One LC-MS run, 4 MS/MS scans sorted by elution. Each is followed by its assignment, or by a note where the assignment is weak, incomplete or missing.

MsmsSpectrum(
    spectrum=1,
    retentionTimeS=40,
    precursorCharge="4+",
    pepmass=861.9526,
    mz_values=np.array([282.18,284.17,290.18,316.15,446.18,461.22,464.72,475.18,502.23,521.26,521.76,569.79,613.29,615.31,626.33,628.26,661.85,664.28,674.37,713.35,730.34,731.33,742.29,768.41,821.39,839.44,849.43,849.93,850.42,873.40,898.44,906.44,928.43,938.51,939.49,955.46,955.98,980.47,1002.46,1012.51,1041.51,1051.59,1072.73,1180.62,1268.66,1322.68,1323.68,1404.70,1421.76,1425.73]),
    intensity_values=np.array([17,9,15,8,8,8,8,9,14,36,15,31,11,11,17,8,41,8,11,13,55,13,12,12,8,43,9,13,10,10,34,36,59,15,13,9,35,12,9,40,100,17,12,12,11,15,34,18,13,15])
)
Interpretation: AN(-nh3)GRAPYTNLPIAVLVNGGSASASEIVAGALQDHK
Chance of being right: 50%
Not ruled out: ANGRAPYTN(-nh3)LPIAVLVNGGSASASEIVAGALQDHK, 20%; something else, 30%
Same sequence; the site is what is uncertain.
Identified fragments, assuming the first: y2 = 284.17, y7 = 768.41, y8 = 839.44, y9 = 938.51, y10 = 1051.59, y11 = 1180.62, y14 = 1425.73, y18++ = 849.43, y19++ = 906.44, y20++ = 955.98, y21++ = 1012.51, b7 = 713.35, b9 = 928.43, b9++ = 464.72, b10 = 1041.51, b10++ = 521.26, b11++ = 569.79, b12++ = 626.33, b13 = 1322.68, b13++ = 661.85, b14 = 1421.76, b14-NH3 = 1404.70, internal PIA = 282.18, y18++ M+1 = 849.93

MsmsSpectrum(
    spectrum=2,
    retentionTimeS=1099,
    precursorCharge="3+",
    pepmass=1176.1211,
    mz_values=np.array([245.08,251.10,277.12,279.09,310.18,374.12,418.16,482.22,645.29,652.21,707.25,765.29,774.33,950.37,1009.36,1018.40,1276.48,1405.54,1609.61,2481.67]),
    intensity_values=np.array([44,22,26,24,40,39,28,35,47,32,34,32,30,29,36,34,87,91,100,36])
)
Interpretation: DYEDELEDFEEEELEGFEEEDEEYGDYK with an M+3 precursor
Chance of being right: 90%
Calculated monoisotopic mass: 3522.3318 Da
Identified fragments: y2 = 310.18, y4 = 482.22, y5 = 645.29, y6 = 774.33, y8 = 1018.40, y10 = 1276.48, y11 = 1405.54, y13 = 1609.61, b2 = 279.09, b5 = 652.21, b6 = 765.29, b8 = 1009.36, a2 = 251.10, internal ED = 245.08, internal EDE = 374.12

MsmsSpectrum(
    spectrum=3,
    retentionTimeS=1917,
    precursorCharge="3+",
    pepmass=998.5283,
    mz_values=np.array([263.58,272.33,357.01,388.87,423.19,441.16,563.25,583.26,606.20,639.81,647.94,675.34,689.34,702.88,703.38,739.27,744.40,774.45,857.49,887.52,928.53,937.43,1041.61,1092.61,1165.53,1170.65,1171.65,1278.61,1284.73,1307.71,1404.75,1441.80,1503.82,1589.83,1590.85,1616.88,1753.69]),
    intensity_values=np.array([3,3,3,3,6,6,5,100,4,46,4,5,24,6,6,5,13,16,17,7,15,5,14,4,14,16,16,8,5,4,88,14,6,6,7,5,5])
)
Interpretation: unidentified

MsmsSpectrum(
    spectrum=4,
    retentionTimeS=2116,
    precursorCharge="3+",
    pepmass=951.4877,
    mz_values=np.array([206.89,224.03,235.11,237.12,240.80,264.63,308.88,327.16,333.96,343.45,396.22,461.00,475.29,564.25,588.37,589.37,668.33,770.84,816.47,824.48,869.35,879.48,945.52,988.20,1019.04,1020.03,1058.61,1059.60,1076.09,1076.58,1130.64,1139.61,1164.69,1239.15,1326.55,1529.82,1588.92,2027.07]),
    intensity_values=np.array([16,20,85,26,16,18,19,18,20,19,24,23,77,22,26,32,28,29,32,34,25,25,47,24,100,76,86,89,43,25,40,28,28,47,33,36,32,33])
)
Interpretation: DFNPTQLSC(cam)FITYTNLITH(cam)QIIR
Chance of being right: 35%
Not ruled out: something else, 65%
Identified fragments: y6 = 824.48, y9 = 1164.69, y16++ = 1019.04, y18++ = 1139.61, a2 = 235.11, internal PTQ = 327.16

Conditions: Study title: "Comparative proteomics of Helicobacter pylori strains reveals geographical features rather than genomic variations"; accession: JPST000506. Sample details: organism: Helicobacter pylori. Cleavage enzyme: trypsin.